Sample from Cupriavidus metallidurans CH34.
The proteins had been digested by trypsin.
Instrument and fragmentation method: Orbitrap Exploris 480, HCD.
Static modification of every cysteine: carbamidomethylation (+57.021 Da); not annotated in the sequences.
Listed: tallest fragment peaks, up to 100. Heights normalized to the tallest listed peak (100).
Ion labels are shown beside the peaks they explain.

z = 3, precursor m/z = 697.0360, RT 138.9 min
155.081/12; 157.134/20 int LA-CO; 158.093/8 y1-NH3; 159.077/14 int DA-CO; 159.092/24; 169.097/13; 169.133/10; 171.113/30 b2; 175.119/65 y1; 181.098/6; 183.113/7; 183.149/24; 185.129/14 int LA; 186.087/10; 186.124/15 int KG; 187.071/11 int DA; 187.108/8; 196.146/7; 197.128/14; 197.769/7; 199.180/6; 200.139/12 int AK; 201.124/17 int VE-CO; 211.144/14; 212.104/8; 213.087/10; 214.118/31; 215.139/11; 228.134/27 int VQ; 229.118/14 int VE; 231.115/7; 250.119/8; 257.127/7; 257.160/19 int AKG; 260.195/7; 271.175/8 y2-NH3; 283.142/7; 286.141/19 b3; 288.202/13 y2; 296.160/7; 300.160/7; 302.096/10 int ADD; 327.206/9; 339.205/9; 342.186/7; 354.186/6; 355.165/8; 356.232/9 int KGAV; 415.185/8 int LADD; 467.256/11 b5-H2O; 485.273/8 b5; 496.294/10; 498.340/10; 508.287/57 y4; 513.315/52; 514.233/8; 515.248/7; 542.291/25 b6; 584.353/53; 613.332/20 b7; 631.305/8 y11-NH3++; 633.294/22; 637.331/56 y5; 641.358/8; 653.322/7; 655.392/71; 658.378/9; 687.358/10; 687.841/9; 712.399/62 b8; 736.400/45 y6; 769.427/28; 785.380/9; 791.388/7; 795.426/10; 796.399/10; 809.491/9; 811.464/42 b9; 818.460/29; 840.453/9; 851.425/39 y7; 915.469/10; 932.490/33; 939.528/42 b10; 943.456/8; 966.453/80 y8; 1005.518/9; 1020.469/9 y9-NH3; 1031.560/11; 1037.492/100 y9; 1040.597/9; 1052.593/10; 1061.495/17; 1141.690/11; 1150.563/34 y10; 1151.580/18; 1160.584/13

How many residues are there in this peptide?
20 residues in total.

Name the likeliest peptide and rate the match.
AVDAKGAVVQLADDVEGYLR
Confidence in the match: 0.99
Also possible: none found